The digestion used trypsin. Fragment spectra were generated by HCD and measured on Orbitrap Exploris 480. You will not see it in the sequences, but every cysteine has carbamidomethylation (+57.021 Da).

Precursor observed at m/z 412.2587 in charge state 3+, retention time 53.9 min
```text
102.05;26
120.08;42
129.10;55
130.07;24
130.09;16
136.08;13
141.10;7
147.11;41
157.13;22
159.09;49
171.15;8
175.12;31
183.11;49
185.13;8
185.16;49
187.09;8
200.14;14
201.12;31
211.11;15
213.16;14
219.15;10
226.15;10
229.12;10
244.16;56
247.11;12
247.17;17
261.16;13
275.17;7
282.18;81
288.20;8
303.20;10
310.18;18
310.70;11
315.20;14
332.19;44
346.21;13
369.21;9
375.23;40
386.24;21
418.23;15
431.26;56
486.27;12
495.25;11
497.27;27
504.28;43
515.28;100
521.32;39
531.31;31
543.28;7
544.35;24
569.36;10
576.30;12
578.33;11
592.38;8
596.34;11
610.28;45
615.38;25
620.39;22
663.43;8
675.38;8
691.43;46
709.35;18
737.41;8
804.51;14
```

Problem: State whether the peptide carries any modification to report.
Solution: Negative.

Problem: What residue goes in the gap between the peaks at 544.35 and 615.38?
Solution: They sit 71.03 apart, and that matches alanine (A) (residue mass 71.04).

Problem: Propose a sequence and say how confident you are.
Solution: PARPVVAIVGGAK
Confidence: 0.99

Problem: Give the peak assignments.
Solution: 129.10 is y1-H2O; 130.09 is y1-NH3; 141.10 is a2; 147.11 is y1; 200.14 is y2-H2O; 201.12 is y2-NH3; 261.16 is b5(2+); 275.17 is y3; 310.70 is b6(2+); 332.19 is y4; 346.21 is b7(2+); 431.26 is y5; 521.32 is b5; 544.35 is y6; 569.36 is y12(2+); 615.38 is y7; 620.39 is b6; 663.43 is a7; 691.43 is b7; 804.51 is b8

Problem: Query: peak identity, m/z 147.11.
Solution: The ion observed at m/z 147.11 is y1. It represents the last residue (K), charge 1+.